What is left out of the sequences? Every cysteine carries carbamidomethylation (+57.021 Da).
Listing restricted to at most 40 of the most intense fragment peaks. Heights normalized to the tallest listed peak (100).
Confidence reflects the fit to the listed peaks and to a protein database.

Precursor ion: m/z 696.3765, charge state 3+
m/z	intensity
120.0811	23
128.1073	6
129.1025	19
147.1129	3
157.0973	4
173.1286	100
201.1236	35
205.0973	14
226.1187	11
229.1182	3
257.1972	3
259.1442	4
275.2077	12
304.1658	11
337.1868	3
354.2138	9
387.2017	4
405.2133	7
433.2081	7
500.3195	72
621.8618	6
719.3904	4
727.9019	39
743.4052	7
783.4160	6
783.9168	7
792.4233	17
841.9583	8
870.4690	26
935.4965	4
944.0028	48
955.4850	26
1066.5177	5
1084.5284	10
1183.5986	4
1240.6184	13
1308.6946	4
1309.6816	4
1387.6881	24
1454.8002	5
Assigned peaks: 621.8618 is y12(2+), 1454.8002 is y14 +PD, 727.9019 is y14(2+), 792.4233 is y15(2+) +E, 841.9583 is y16(2+) +V, 870.4690 is y17(2+) +G, 944.0028 is y18(2+) +F, 201.1236 is b2 +TV, 405.2133 is b4 +FG, 719.3904 is y14-NH3(2+), 783.4160 is y15-H2O(2+), 783.9168 is y15-NH3(2+), 935.4965 is y18-NH3(2+), 387.2017 is b4-H2O, 173.1286 is a2, 129.1025 is internal GV-CO, 157.0973 is internal GV, 205.0973 is internal FG, 229.1182 is internal VE, 304.1658 is internal VFG, 433.2081 is internal FGVE, 120.0811 is Imm-F
Top candidate: TVFGVEPDLTREGGSIPVTL
Estimated confidence: 0.90
Mods: none; Matched intensity: 64%; Cleavages seen: 6 of 19; Protein: Cytosolic non-specific dipeptidase (CNDP2, Q96KP4); Order taken from the database: T1-V2, P7-D8, L9-L20

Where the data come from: Source organism: Homo sapiens. MS/MS fragmentation: HCD.